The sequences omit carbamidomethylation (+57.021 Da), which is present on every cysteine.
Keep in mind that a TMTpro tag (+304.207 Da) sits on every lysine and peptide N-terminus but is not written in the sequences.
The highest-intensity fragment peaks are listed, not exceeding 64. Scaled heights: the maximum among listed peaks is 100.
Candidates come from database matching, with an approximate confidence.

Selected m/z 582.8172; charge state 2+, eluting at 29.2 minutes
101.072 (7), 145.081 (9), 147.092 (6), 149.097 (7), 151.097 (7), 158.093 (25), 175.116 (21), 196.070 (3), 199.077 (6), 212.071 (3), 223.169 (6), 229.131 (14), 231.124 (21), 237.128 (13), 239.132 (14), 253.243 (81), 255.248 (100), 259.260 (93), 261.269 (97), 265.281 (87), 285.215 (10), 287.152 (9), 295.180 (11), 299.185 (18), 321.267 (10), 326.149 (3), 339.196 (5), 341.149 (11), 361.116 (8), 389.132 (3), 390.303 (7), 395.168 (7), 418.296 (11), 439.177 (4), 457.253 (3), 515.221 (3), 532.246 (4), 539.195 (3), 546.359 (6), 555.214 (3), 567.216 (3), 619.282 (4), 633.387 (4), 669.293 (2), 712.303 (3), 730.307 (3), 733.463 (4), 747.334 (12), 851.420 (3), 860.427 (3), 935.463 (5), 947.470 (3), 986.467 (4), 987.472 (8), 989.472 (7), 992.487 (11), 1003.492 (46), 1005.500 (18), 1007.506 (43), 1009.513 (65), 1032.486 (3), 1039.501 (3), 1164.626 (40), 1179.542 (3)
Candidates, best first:
- IQSQNDR (0.90)
Modified residues: only the fixed ones; Bond coverage: 4 of 6; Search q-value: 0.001; Precursor neutral mass: 1163.620 Da; Order not shown by the fragments: Q4-D6
Identified fragments: 101.072 [imm. Q], 158.093 [y1-17], 175.116 [y1], 390.303 [a1], 418.296 [b1], 515.221 [y4-17], 532.246 [y4], 546.359 [b2], 619.282 [y5], 633.387 [b3], 730.307 [y6-17], 747.334 [y6], 1164.626 [p]

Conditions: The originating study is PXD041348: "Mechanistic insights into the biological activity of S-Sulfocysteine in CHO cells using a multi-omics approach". Origin (species): Cricetulus griseus. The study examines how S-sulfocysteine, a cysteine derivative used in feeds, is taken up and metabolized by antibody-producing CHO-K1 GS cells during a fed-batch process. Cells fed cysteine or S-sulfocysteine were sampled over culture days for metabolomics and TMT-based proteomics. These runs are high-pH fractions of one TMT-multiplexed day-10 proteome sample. Recorded for this sample: run type: fraction series; strain: CHO-K1 GS; material: cells; extract: tryptic peptides, high pH reversed-phase fraction; fraction: fraction 2. Proteolysis was carried out with trypsin. Note that the instrument was timsTOF Pro.